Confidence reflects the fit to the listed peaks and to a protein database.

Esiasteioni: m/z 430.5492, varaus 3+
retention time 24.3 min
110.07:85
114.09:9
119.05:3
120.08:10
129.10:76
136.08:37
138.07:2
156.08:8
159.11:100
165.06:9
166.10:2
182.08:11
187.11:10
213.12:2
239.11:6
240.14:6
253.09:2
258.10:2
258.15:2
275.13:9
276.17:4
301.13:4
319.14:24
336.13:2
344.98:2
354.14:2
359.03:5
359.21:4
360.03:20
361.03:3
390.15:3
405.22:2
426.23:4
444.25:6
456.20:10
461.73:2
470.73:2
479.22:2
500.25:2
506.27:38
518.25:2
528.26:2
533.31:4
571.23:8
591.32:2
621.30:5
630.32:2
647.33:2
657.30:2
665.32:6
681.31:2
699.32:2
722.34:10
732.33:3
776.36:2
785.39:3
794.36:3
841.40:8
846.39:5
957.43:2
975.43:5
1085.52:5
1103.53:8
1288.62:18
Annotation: 182.08: y1, 319.14: y2, 456.20: y3, 571.23: y4, 699.32: y5, 846.39: y6, 975.43: y7, 1103.53: y8, 187.11: b2, 444.25: b4, 591.32: b5, 301.13: y2-H2O, 681.31: y5-H2O, 957.43: y7-H2O, 479.22: y7-H2O++, 1085.52: y8-H2O, 426.23: b4-H2O, 159.11: a2, 240.14: internal KE-H2O, 253.09: internal DH, 258.15: internal KE, 275.13: internal HH, 276.17: internal FK, 390.15: internal DHH, 405.22: internal KEF, 518.25: internal KDHH, 528.26: internal FKDH, 533.31: internal KEFK, 110.07: immonium H, 120.08: immonium F, 136.08: immonium Y
Assignment: SVKEFKDHHY
Estimated probability: 99%
Molecular formula: C59H84N16O17
Calculated monoisotopic mass: 1288.6200 Da
Error: +4.4 ppm
Share of listed intensity explained: 59%
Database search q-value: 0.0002
Neutral mass: 1288.626 Da
Order not fixed by the main ion series: S1-V2

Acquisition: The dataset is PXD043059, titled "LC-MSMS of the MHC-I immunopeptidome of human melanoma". Origin (species): Homo sapiens. The sample: extract: MHC class I immunoprecipitated peptides. Was there a digestion step? No, the peptides were measured without protease treatment. Spectrometer: orbitrap.